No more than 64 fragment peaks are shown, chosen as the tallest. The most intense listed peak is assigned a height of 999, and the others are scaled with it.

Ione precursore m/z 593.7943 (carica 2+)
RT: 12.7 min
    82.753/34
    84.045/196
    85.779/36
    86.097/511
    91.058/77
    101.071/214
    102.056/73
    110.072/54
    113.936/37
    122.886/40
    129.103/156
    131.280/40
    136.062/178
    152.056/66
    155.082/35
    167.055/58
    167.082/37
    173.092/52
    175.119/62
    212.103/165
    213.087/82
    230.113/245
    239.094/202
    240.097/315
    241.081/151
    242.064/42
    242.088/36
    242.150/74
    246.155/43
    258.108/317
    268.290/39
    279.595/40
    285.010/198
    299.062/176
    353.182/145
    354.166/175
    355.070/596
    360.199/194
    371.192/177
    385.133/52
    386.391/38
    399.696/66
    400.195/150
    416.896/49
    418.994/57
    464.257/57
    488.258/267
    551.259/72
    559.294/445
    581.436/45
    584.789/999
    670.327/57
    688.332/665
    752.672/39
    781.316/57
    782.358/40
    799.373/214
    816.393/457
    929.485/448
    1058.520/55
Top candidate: QELQEAQNAR [almost certain, 99%]
Mods: none | Molecular formula: C47H79N17O19 | Share of listed intensity explained: 68% | Bond coverage: 9 of 9
Peaks accounted for: {"584.789": "prec-H2O^2+", "688.332": "y6", "86.097": "imm. L/I", "816.393": "y7", "929.485": "y8", "559.294": "y5", "258.108": "b2", "240.097": "b2-H2O", "488.258": "y4", "230.113": "a2", "101.071": "a1", "799.373": "y7-NH3", "84.045": "imm. E-H2O", "360.199": "y3", "371.192": "b3", "354.166": "b3-NH3", "241.081": "b2-NH3", "353.182": "b3-H2O", "242.150": "LQ internal", "102.056": "imm. E", "399.696": "y7-H2O^2+", "175.119": "y1", "670.327": "y6-H2O", "1058.520": "y9", "246.155": "y2"}

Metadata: The sample was taken from Homo sapiens. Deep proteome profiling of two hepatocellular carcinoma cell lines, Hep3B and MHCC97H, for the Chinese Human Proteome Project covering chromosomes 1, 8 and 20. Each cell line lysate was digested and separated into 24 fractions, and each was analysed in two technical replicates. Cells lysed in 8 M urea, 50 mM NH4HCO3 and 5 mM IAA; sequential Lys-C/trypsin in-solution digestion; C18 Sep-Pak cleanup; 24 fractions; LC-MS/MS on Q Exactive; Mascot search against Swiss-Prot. Recorded for this sample: run type: fraction series; strain: Hep3B; material: cells; health: hepatocellular carcinoma; method: Q Exactive, data-dependent LC-MS/MS; fraction: fraction 13. The fragmentation method was HCD.